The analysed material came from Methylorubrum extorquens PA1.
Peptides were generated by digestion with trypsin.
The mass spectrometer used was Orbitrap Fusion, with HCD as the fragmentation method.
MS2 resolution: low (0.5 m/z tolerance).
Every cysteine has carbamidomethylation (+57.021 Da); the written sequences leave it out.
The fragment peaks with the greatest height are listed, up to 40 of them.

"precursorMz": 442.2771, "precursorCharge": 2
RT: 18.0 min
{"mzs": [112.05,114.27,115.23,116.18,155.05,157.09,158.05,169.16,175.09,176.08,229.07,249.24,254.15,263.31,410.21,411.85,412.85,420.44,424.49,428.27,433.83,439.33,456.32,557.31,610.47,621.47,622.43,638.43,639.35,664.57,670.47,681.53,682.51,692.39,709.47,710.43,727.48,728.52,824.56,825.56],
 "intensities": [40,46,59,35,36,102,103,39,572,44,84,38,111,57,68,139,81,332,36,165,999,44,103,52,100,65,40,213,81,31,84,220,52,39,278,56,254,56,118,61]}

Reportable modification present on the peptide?
No, nothing to report.

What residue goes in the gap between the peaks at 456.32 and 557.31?
The gap comes to 100.99. The residue that fits is threonine (T), residue mass 101.05.

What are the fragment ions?
175.09  y1 +R
456.32  y4 +PLA
557.31  y5 +T
670.47  y6 +I
727.48  y7 +G
428.27  b4
638.43  b6 +PL
709.47  b7 +A
157.09  y1-H2O
158.05  y1-NH3
439.33  y4-NH3
410.21  b4-H2O
621.47  b6-NH3
692.39  b7-NH3
610.47  a6
229.07  y2-NH3 or y4²⁺
639.35  b6 iso1
728.52  y7 iso1

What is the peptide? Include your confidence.
RGITPLAR
Probability: 0.99

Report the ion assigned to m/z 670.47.
m/z 670.47: y6, the last 6 residues (ITPLAR), charge 1+.

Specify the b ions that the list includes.
b4, b6 and b7.

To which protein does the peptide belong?
Beta-ketothiolase (KEC54_19050, A0AAX3WAP5), residues 269 to 276 (not unique: other genes encoding it, 1).

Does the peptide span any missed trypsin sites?
1 in total, after R1.